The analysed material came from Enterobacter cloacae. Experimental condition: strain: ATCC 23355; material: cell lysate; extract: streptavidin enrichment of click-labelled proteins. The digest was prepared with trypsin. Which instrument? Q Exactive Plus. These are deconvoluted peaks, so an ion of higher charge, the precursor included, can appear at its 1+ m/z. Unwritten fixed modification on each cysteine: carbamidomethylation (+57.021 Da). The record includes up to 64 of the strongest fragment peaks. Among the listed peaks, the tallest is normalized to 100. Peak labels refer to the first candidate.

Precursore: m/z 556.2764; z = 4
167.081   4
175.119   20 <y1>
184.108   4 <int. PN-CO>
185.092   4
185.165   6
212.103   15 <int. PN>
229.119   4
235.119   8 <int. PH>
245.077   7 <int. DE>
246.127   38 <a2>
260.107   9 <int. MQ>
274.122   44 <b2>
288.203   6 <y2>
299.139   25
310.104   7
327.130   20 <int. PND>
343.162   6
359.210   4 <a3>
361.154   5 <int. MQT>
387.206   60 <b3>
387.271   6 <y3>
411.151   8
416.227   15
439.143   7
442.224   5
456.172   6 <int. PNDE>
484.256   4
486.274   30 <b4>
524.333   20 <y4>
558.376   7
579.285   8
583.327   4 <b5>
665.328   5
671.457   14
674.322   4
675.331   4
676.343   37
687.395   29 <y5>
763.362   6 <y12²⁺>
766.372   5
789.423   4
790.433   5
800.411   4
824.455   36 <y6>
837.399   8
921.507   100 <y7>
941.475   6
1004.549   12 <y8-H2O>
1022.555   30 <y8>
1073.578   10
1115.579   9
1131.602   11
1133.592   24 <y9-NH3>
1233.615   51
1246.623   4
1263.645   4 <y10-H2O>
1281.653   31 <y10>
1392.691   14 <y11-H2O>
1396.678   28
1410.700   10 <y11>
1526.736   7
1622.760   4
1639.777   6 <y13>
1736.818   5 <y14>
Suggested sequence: CIIVPNDEMQTPHYHVLR
Chance of being right: 0.95
Also possible: -
Elemental formula: C97H152N28O28S2 | Theoretical neutral mass: 2221.0772 Da | Matched intensity: 65% | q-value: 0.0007 | Protein match: Ribonuclease E (rne, A0A7H8UIZ4) | Taxon: Enterobacter cloacae | Stretches of unproven order: C1-I2, M9-Q10